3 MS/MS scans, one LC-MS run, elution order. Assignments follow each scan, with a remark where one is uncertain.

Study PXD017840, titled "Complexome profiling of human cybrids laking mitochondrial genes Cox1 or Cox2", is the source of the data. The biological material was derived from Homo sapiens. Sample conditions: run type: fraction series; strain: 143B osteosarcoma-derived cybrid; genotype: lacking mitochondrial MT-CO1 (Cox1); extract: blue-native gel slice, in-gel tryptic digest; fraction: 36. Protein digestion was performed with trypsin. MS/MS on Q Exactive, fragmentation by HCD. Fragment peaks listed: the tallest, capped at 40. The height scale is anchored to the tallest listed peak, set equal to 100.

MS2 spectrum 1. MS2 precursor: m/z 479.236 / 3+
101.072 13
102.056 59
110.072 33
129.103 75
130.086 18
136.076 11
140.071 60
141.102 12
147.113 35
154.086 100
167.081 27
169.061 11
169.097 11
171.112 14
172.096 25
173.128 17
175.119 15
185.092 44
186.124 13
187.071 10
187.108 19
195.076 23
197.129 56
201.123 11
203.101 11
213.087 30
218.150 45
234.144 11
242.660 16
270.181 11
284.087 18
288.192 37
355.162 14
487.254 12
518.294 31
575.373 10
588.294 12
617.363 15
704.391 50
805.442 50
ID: ETEGDVTSVKD(cam)AK
Probability correct: 0.45
Runners-up: ETEGDVTSVK(cam)DAK (0.30)
These differ only in where the modification sits.
Assignments (first sequence): a1 = 102.056 | y1-18 = 129.103 | y1-17 = 130.086 | y1 = 147.113 | y2-17 = 201.123 | a2 = 203.101 | b2-18 = 213.087 | y2 = 218.150 | int SVKD(cam) = 487.254 | y4 = 518.294 | y5 = 617.363 | y6 = 704.391 | y7 = 805.442

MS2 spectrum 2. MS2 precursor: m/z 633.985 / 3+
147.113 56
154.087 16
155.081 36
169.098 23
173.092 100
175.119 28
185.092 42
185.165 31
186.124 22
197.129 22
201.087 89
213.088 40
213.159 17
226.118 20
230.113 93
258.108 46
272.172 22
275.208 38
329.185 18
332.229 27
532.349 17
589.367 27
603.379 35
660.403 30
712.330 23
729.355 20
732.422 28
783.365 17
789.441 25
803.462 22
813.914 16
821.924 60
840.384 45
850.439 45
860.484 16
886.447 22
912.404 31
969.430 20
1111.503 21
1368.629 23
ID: (cam)-AEAERPEEQAEASGLKK
Probability correct: 0.45
Runners-up: AEAERPEEQAEASGLK(cam)K (0.10); AEAERPEEQAE(cam)ASGLKK (0.05)
These differ only in where the modification sits.
Assignments (first sequence): y1 = 147.113 | a2 = 230.113 | b2 = 258.108 | y2 = 275.208 | int ASGL = 329.185 | y5 = 532.349 | y6 = 603.379 | y7 = 732.422 | y8 = 803.462 | y15(2+) = 821.924 | b7 = 840.384 | y16(2+) = 886.447 | b8 = 969.430

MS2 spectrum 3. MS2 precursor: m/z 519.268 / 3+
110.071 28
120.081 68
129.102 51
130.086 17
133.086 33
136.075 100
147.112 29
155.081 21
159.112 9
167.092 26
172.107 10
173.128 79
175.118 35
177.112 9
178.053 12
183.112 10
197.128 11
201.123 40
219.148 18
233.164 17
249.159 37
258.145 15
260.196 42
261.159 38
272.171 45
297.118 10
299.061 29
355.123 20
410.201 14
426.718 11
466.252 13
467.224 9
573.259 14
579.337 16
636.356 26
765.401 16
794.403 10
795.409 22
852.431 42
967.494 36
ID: QADLYISEGLH(cam)PR
Probability correct: 0.90
Runners-up: none
Assignments: imm H = 110.071 | imm Y = 136.075 | a2 = 172.107 | y1 = 175.118 | y2 = 272.171 | b3-18 = 297.118 | b4-18 = 410.201 | y7(2+) = 426.718 | y3 = 466.252 | b5-18 = 573.259 | y4 = 579.337 | y5 = 636.356 | y6 = 765.401 | y7 = 852.431